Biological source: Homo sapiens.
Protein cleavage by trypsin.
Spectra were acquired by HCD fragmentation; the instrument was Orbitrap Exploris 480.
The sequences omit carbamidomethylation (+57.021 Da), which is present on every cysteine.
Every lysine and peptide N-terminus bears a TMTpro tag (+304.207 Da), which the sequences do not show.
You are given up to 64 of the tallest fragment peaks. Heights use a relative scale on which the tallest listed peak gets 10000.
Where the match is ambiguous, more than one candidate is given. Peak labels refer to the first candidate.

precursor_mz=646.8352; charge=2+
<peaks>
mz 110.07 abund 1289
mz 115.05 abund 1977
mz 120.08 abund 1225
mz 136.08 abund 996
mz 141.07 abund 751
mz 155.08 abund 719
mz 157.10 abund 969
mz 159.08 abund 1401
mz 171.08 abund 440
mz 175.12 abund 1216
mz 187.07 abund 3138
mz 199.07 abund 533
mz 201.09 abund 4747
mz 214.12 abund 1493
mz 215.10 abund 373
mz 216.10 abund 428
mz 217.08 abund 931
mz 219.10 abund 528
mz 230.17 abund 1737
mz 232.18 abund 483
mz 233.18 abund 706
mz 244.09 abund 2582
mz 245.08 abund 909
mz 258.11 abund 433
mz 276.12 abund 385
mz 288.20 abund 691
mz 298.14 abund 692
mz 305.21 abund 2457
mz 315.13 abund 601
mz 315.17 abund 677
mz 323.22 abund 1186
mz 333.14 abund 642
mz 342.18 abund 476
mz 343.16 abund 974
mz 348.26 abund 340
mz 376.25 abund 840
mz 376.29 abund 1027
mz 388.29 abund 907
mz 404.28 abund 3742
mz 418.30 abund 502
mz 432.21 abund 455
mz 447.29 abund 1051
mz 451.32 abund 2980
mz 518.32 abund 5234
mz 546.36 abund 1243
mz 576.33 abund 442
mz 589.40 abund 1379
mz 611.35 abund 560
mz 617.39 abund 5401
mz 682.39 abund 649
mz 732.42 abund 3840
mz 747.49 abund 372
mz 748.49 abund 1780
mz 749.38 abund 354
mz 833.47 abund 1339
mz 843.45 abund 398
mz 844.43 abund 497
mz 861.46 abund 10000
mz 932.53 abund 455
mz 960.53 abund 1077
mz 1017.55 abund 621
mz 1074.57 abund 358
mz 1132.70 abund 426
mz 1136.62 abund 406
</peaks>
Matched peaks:
219.10,y2 +EA
276.12,y3 +G
333.14,y4 +G
432.21,y5 +V
404.28,b1 +V
518.32,b2 +N
617.39,b3 +V
732.42,b4 +D
861.46,b5 +E
960.53,b6 +V
1017.55,b7 +G
1074.57,b8 +G
201.09,y2-H2O
258.11,y3-H2O
315.13,y4-H2O
843.45,b5-H2O
844.43,b5-NH3
376.29,a1
589.40,a3
833.47,a5
932.53,a6
115.05,GG internal
157.10,VG internal
159.08,GE-CO internal
187.07,GE internal
214.12,NV internal
215.10,VD internal
217.08,DE-CO internal
244.09,GGE internal
245.08,DE internal
343.16,EVGG internal
305.21,whole tag
Sequence: VNVDEVGGEA, 99%
Modified residues: only the fixed ones | Theoretical neutral mass: 1291.6581 Da | Intensity explained: 69% | Cleavages seen: 8 of 9 | Species: Homo sapiens | Observed mass: 1291.656 Da | Peptide ends: one end was not made by the enzyme | Stretches of unproven order: E9-A10